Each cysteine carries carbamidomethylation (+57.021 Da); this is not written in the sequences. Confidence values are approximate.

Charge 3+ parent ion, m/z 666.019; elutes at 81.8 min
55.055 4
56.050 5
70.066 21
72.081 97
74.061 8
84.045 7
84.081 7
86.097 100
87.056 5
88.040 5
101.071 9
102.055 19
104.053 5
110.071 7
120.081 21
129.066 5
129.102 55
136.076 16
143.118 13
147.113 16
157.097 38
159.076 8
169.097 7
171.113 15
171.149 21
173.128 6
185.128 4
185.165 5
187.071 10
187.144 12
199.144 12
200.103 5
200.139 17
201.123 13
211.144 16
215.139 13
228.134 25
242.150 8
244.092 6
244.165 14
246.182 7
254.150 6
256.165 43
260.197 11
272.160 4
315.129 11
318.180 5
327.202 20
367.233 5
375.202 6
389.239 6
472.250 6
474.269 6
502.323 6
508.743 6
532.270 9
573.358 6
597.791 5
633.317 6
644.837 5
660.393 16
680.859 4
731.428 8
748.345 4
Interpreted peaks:
mz,ion
147.113,y1+ +K
74.061,y1++
260.197,y2+ +L
389.239,y3+ +E
502.323,y4+ +I
573.358,y5+ +A
660.393,y6+ +S
731.428,y7+ +A
644.837,y12++
157.097,b2+ +GV
256.165,b3+ +V
327.202,b4+ +A
474.269,b5+ +F
597.791,b11++
633.317,b12++ +A
129.102,a2+
143.118,int(VA-CO)
159.076,int(AS)
171.113,int(VA)
171.149,int(VV-CO)
185.128,int(AI)
187.071,int(DA)
199.144,int(VV)
200.139,int(AK)
244.092,int(NE)
254.150,int(SAI-H2O)
272.160,int(SAI)
318.180,int(VAF)
72.081,imm(V)
84.045,imm(E-H2O)
84.081,imm(K-NH3)
86.097,imm(L/I)
87.056,imm(N)
88.040,imm(D)
102.055,imm(E)
120.081,imm(F)
136.076,imm(Y)
Candidates, best first:
1) GVVAFYAKNEDAASAIELK, probability 99%
Modified residues: none; Monoisotopic mass: 1995.0313 Da; Protein's organism: Cryptococcus neoformans; Stretches of unproven order: G1-V2, Y6-A7, K8-D11

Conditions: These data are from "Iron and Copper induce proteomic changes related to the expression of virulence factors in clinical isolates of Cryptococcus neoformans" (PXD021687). Derived from Cryptococcus neoformans VNI. Conditions of this sample: strain: clinical isolate 2807 (VNI); material: cytoplasmic protein extract of yeast cells; medium: minimal medium. The sample was digested using trypsin. Run on Q Exactive HF.